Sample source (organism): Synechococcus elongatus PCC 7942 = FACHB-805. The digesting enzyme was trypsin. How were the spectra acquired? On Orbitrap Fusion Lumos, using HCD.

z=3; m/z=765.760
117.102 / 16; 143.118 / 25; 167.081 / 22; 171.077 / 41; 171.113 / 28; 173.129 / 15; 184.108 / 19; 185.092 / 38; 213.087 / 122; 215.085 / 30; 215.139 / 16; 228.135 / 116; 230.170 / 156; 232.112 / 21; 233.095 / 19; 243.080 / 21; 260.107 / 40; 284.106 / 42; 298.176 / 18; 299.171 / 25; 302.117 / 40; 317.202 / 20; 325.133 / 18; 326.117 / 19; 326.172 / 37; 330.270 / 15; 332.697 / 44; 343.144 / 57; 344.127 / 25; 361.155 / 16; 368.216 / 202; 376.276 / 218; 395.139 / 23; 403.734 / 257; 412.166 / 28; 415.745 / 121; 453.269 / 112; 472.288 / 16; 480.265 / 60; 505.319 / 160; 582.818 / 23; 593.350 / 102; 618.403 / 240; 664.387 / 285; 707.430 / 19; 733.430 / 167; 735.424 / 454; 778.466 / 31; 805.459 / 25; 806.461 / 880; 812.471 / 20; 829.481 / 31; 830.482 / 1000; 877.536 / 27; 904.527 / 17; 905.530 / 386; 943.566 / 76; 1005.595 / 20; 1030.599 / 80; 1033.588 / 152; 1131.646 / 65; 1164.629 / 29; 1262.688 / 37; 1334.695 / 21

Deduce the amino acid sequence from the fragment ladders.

The precursor is at m/z 765.760, its charge is 3+, and its neutral mass is 2294.258 Da.

The y-ion series, read from the C-terminus, with a start of 19.018 (water plus a proton):
y1 376.276: +357.258 = K(+229.16)
y2 505.319: +129.043 = E
y3 618.403: +113.084 = L/I
y4 733.430: +115.027 = D
y5 830.482: +97.052 = P
y6 943.566: +113.084 = L/I
y7 1030.599: +87.033 = S
y8 1131.646: +101.047 = T
y9 1262.688: +131.042 = M
The gap from the last y ion to the whole peptide (MH+) is 1032.58, which corresponds to a gap that this step does not resolve

The b-ion series, read from the N-terminus, with a start of 1.007 (one proton):
b1 317.202: +316.195 = S with the terminal +229.16
b2 480.265: +163.063 = Y
b3 593.350: +113.085 = L/I
b4 664.387: +71.037 = A
b5 735.424: +71.037 = A
b6 806.461: +71.037 = A
b7 905.530: +99.069 = V
b8 1033.588: +128.058 = Q
b9 1164.629: +131.041 = M

The match is the peptide [+229.1629]-SYLAAAVQMTSLPDLEK[+229.1629]. Its calculated mass is 2294.260 Da. These steps cannot tell L from I.

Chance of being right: 0.99
Labelled peaks:
- 143.118: int(AV-CO)
- 171.113: int(AV)
- 185.092: int(PD-CO)
- 213.087: int(PD)
- 215.085: int(MT-H2O)
- 228.135: int(VQ)
- 230.170: cleaved tag
- 232.112: int(QM-CO)
- 233.095: int(MT)
- 260.107: int(QM)
- 298.176: int(SLP)
- 299.171: int(AVQ)
- 317.202: b1
- 326.172: int(LPD)
- 343.144: int(QMT-H2O)
- 361.155: int(QMT)
- 376.276: y1
- 415.745: y5(2+)
- 472.288: y6(2+)
- 480.265: b2
- 505.319: y2
- 593.350: b3
- 618.403: y3
- 664.387: b4
- 707.430: a5
- 733.430: y4
- 735.424: b5
- 778.466: a6
- 806.461: b6
- 812.471: y5-H2O
- 830.482: y5
- 877.536: a7
- 905.530: b7
- 943.566: y6
- 1005.595: a8
- 1030.599: y7
- 1033.588: b8
- 1131.646: y8
- 1164.629: b9
- 1262.688: y9
- 1334.695: b11-H2O